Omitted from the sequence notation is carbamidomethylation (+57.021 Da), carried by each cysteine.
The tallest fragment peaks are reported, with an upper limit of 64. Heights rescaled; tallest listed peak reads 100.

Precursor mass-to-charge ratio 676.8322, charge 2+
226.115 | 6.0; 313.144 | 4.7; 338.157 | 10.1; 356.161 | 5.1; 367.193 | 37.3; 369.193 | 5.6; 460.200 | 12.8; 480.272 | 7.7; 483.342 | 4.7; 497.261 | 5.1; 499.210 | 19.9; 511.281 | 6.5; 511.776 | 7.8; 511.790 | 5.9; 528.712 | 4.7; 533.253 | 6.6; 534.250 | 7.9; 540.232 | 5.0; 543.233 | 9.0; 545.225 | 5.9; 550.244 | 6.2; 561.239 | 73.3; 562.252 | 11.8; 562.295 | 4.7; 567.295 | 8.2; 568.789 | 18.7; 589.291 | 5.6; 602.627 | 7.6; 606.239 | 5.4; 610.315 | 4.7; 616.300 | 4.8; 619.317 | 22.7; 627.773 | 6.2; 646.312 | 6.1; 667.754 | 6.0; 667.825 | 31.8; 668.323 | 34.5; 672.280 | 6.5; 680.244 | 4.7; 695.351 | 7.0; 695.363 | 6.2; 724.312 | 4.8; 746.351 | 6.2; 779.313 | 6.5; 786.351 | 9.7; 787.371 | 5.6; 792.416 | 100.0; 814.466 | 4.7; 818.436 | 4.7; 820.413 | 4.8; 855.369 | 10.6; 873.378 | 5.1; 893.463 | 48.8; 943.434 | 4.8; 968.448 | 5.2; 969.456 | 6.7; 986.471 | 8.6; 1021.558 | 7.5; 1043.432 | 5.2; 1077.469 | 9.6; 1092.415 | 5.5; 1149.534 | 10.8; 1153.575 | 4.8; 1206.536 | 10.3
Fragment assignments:
367.193 → y3
480.272 → y4
695.363 → y6
792.416 → y7
893.463 → y8
1021.558 → y9
511.281 → y9^2+
568.789 → y10^2+
619.317 → y11^2+
460.200 → b4
561.239 → b5
786.351 → b7
873.378 → b8
986.471 → b9
1149.534 → b10
1206.536 → b11
610.315 → y11-H2O^2+
543.233 → b5-H2O
855.369 → b8-H2O
968.448 → b9-H2O
533.253 → a5
667.825 → prec-H2O^2+
668.323 → prec-NH3^2+
226.115 → PQ internal
589.291 → PQSIY internal
646.312 → PQSIYG internal
Putative peptide: DTDKTPQSIYGK
Posterior probability: 99%
PTMs: none; Elemental formula: C58H93N15O22; Theoretical neutral mass: 1351.6620 Da; Mass error: -8.9 ppm; Backbone bonds with an ion: 11 of 11; Residues the ladder does not order: none

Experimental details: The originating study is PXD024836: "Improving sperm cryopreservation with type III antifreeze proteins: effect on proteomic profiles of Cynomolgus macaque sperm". Sample conditions: organism: Macaca fascicularis; material: sperm. Digestion was done with trypsin. Instrument of acquisition: timsTOF Pro.